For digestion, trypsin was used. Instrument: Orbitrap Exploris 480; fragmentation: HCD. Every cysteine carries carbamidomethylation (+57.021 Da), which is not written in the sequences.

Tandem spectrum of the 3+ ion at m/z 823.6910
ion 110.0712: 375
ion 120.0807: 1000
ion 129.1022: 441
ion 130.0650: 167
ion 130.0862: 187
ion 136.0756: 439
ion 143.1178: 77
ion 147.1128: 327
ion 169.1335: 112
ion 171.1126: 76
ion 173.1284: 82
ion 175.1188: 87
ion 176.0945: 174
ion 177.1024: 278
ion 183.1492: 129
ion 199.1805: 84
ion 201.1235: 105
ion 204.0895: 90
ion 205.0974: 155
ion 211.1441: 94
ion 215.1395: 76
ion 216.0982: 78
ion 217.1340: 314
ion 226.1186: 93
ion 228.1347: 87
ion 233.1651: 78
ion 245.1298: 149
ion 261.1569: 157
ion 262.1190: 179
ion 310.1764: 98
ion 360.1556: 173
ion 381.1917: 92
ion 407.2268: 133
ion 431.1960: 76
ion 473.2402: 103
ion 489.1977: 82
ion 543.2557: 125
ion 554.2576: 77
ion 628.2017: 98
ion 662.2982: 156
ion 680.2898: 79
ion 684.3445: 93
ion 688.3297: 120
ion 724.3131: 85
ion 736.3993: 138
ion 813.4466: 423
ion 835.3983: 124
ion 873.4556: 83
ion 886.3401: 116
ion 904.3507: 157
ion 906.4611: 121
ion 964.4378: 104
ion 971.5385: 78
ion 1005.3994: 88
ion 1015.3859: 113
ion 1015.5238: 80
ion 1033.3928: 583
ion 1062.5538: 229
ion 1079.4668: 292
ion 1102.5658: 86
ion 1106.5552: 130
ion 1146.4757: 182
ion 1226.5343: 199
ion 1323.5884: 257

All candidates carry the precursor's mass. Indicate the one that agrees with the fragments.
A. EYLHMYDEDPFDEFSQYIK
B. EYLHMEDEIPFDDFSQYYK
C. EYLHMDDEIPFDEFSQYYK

Best fit: C

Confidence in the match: very high
Ion assignments:
147.1128 → y1
310.1764 → y2
473.2402 → y3
688.3297 → y5
835.3983 → y6
964.4378 → y7
1079.4668 → y8
1226.5343 → y9
1323.5884 → y10
662.2982 → y10^2
543.2557 → b4
904.3507 → b7
1033.3928 → b8
1146.4757 → b9
129.1022 → y1-H2O
130.0862 → y1-NH3
886.3401 → b7-H2O
1015.3859 → b8-H2O
1005.3994 → a8
183.1492 → IP-CO internal
211.1441 → IP internal
216.0982 → SQ internal
217.1340 → PF-CO internal
245.1298 → PF internal
360.1556 → PFD internal
489.1977 → PFDE internal
110.0712 → immonium H
120.0807 → immonium F
136.0756 → immonium Y